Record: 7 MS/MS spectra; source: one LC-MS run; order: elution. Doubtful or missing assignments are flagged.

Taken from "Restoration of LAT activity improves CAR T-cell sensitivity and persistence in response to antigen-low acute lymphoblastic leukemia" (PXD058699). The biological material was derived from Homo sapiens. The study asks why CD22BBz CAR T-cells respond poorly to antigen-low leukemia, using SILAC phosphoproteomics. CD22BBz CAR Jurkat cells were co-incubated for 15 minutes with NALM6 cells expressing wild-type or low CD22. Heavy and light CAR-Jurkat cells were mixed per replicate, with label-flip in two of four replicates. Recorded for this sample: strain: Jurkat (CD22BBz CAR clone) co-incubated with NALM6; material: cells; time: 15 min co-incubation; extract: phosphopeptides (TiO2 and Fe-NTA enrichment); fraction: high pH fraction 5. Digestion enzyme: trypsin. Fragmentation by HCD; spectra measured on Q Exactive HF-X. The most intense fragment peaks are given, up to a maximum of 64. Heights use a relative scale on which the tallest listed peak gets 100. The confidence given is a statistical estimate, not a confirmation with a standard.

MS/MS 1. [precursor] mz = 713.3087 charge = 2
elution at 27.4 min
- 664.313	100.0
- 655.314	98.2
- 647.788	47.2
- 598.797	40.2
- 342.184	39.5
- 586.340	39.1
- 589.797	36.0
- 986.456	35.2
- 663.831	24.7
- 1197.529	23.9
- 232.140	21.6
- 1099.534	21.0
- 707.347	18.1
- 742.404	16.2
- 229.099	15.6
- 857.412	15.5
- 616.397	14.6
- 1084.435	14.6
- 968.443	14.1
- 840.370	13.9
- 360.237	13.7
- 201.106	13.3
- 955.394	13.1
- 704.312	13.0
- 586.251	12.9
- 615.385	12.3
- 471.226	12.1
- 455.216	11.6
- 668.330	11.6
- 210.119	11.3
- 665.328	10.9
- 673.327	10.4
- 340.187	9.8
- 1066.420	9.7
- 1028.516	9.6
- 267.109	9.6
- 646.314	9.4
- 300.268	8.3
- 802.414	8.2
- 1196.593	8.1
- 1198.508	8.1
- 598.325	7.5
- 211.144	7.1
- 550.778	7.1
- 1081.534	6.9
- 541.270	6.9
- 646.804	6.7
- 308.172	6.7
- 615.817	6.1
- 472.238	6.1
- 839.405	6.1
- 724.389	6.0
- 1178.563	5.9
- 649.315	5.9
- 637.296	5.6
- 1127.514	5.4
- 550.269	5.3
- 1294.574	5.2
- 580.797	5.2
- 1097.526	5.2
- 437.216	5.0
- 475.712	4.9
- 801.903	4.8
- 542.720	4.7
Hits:
  MPIEDSS(ph)PEKGR | probable
  MPIEDS(ph)SPEKGR | unlikely
Protein: Nuclear receptor corepressor 1 (NCOR1, O75376); Precursor neutral mass: 1424.603 Da
Labelled peaks for the first candidate:
- y2, 232.140
- y3, 360.237
- y5, 586.340
- y7, 840.370
- y8, 955.394
- y9, 1084.435
- y9^2, 542.720
- y10, 1197.529
- y11, 1294.574
- y11^2, 647.788
- b2, 229.099
- b3, 342.184
- b4, 471.226
- b5, 586.251
- y8-98, 857.412
- y9-98, 986.456
- y9-18, 1066.420
- y10-98, 1099.534
- y10-98^2, 550.269
- y11-98, 1196.593
- y11-98^2, 598.797
- a2, 201.106
- p-98^2, 664.313
- p-18^2, 704.312
- PI internal, 211.144
- PIE internal, 340.187
- PIED internal, 455.216

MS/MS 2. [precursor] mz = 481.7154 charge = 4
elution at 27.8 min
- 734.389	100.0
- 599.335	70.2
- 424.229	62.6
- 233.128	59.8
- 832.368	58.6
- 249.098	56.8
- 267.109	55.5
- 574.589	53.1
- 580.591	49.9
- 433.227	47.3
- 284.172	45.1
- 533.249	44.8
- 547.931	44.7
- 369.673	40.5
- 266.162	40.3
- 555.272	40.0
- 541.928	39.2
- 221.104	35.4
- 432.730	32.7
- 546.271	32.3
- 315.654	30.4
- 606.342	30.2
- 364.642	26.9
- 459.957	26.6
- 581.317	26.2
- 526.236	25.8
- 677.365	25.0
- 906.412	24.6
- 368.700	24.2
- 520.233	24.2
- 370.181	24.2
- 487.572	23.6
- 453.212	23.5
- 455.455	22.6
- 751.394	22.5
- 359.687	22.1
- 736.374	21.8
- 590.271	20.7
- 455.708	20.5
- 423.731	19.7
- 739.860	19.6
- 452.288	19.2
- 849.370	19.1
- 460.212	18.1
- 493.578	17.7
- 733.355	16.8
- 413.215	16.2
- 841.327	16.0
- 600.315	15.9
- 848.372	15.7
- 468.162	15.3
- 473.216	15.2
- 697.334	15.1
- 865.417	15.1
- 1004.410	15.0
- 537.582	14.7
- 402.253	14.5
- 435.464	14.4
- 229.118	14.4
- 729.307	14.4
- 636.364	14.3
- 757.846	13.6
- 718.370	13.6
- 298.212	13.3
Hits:
  S(ph)PYGSRSPFEHSVEHK | possible
  SPYGSRS(ph)PFEHSVEHK | unlikely
  SPYGS(ph)RSPFEHSVEHK | unlikely
Protein: Chromodomain-helicase-DNA-binding protein 1 (CHD1, O14646); Precursor neutral mass: 1922.832 Da
Labelled peaks for the first candidate:
- y2, 284.172
- y3, 413.215
- y6, 736.374
- y7, 865.417
- y9^2, 555.272
- b6^2, 364.642
- y2-18, 266.162
- y6-18, 718.370
- y6-18^2, 359.687
- y9-18^2, 546.271
- y10-17^2, 590.271
- y13-18^2, 739.860
- b6-98^2, 315.654

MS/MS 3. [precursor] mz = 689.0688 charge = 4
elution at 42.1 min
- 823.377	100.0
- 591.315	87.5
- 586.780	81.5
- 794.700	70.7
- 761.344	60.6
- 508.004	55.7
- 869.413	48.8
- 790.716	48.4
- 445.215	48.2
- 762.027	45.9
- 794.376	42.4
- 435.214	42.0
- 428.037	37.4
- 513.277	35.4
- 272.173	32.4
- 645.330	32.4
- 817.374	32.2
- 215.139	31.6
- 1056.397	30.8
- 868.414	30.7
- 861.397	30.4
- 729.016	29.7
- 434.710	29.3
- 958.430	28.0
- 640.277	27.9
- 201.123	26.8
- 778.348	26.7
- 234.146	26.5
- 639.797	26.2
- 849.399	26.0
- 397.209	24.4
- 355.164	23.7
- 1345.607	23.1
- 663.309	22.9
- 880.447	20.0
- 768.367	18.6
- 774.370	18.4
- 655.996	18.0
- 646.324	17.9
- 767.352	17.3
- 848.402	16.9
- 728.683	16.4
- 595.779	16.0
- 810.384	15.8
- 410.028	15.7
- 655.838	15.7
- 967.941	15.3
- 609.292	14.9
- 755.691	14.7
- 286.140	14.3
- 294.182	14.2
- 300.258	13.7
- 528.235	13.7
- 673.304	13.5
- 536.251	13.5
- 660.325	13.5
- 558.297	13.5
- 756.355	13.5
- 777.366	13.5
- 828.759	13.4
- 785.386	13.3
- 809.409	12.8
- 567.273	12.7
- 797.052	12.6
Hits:
  GDLS(ph)VTASTRPRSPVGENADEHYSK | unlikely
  GDLSVTASTRPRS(ph)PVGENADEHYSK | unlikely
  GDLSVTAS(ph)TRPRSPVGENADEHYSK | unlikely
  GDLSVT(ph)ASTRPRSPVGENADEHYSK | unlikely
Protein: Mediator of RNA polymerase II transcription subunit 12-like protein (MED12L, Q86YW9); Precursor neutral mass: 2752.246 Da
Labelled peaks for the first candidate:
- y2, 234.146
- y3, 397.209
- y5, 663.309
- y6, 778.348
- y12, 1345.607
- y12^2, 673.304
- y22^3, 823.377
- b3, 286.140
- b4-98, 355.164
- b13-98^2, 655.838
- b15-17^2, 794.376

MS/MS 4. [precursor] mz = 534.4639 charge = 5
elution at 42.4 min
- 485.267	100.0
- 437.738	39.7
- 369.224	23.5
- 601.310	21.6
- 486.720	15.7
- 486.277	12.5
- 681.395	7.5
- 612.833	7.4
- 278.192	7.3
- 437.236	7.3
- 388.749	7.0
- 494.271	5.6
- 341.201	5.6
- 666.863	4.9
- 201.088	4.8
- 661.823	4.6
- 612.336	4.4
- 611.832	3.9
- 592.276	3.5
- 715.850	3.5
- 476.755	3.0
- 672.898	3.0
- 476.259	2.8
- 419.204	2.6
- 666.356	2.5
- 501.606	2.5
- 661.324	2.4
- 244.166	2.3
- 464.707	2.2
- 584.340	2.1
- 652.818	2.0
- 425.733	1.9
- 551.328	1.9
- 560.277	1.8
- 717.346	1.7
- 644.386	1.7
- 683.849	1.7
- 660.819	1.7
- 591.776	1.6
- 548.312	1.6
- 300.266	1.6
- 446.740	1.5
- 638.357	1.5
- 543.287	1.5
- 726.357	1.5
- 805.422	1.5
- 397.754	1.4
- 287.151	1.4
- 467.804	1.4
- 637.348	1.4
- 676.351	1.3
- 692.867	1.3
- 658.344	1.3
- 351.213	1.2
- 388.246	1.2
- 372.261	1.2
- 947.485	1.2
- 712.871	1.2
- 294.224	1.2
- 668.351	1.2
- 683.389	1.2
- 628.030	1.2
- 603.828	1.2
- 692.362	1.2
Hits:
  SGAILHSS(ph)PESASHQLHPAPPDKPK | likely
Precursor neutral mass: 2667.283 Da
Labelled peaks:
- y2, 244.166
- y3, 372.261
- y5, 584.340
- y6, 681.395
- y6^2, 341.201
- y15^2, 805.422
- b7, 666.356
- y9-17^2, 485.267
- b12-98^2, 560.277
- QLHP internal, 476.259

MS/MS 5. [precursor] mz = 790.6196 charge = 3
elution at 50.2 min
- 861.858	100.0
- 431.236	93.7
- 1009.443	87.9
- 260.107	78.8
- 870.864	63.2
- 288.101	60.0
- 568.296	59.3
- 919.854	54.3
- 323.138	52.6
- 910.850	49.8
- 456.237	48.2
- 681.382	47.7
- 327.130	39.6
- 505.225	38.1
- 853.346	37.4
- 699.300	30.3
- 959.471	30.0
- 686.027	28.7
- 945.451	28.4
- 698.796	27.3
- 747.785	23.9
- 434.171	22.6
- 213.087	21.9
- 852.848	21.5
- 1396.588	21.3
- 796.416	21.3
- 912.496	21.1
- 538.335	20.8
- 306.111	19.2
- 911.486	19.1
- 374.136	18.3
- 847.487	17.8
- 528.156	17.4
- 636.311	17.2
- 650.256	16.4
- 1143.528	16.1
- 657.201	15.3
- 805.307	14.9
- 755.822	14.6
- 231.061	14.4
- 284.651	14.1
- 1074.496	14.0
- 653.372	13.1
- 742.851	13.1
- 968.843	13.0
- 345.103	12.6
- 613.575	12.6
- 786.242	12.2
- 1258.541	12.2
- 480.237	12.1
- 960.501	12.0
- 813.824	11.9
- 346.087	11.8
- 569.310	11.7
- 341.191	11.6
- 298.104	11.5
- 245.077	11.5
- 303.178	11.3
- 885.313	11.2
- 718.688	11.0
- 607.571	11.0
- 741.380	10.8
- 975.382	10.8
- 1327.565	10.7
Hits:
  SSMQPDNSS(ph)DS(ph)DYDLHGAQR | possible
  SSMQPDNS(ph)SDS(ph)DYDLHGAQR | possible
  SSMQPDNS(ph)S(ph)DSDYDLHGAQR | unlikely
Protein: T-cell surface glycoprotein CD5 (CD5, P06127); Precursor neutral mass: 2368.837 Da
Labelled peaks for the first candidate:
- y2, 303.178
- y4, 431.236
- y5, 568.296
- y5^2, 284.651
- y6, 681.382
- y6^2, 341.191
- y8, 959.471
- y8^2, 480.237
- y9, 1074.496
- y16^2, 968.843
- b3, 306.111
- b4, 434.171
- y10-98, 1143.528
- y11-98, 1258.541
- y16-98^2, 919.854
- b3-18, 288.101
- PDN internal, 327.130

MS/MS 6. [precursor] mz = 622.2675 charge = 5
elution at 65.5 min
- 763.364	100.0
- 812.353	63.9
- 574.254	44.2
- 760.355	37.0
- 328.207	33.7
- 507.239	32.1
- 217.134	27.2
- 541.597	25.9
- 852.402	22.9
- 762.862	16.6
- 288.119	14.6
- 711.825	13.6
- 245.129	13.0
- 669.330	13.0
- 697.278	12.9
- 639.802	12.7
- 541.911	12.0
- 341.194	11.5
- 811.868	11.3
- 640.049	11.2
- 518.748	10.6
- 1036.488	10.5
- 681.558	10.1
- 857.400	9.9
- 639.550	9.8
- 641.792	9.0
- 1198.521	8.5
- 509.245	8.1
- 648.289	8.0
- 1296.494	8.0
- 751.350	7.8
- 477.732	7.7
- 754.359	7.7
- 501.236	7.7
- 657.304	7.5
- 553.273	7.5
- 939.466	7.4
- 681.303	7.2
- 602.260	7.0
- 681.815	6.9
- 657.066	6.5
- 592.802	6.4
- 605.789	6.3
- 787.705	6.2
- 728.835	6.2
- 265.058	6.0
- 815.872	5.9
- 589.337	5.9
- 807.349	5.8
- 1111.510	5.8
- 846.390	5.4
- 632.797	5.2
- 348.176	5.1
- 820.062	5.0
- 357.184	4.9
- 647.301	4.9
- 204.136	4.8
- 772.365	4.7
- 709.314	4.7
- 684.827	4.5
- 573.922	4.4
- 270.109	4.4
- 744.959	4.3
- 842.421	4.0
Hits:
  TGEPS(ph)PPHDILHEPPDVVS(ph)DDEKDHGK | probable
Protein: RalA-binding protein 1 (RALBP1, Q15311); Precursor neutral mass: 3106.301 Da
Labelled peaks:
- y2, 204.136
- y3, 341.194
- y6^2, 357.184
- b3, 288.119
- b12^2, 681.303
- y6-18^2, 348.176
- y10-98, 1111.510
- y11-98^2, 605.789
- y13-98^2, 711.825
- y14-98^2, 760.355
- b3-18, 270.109
- b10-98^2, 507.239

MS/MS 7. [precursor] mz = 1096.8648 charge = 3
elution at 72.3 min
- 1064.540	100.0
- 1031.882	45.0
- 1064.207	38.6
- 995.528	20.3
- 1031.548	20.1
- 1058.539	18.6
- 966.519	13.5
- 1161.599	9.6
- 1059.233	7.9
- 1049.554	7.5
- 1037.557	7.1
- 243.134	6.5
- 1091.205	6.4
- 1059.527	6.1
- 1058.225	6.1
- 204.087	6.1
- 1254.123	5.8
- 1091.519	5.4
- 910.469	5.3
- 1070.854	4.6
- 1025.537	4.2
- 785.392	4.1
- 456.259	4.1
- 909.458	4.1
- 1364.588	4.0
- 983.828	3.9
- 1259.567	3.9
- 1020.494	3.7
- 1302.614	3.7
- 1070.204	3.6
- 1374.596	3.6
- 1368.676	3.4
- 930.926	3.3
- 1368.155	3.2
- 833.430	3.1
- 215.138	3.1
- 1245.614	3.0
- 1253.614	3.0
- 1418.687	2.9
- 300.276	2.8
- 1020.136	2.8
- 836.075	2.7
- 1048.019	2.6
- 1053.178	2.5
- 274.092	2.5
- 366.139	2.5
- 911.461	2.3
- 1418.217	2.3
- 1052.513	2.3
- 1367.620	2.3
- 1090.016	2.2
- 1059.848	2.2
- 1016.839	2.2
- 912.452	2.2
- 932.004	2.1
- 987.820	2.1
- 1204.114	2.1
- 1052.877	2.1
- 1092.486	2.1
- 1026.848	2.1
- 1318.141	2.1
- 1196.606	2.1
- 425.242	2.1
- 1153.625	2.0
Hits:
  IEITVEPSQRPGTAINRS(ph)PS(ph)PISNQPSPR | probable
Protein: TGF-beta-activated kinase 1 and MAP3K7-binding protein 3 (TAB3, Q8N5C8); Precursor neutral mass: 3287.573 Da
Labelled peaks:
- y4, 456.259
- y7, 785.392
- y9, 995.528
- y11, 1259.567
- y23^2, 1302.614
- b2, 243.134
- b10, 1153.625
- b17^2, 932.004
- y10-98, 1064.540
- y11-98, 1161.599
- y23-98^2, 1253.614
- y24-98^2, 1318.141
- y26-98^2, 1418.217
- b18-98^2, 966.519
- b25-98^2, 1368.155
- a2, 215.138
- p-98^3, 1064.207
- p-17^3, 1091.205
- y23-98^2 isotope, 1254.123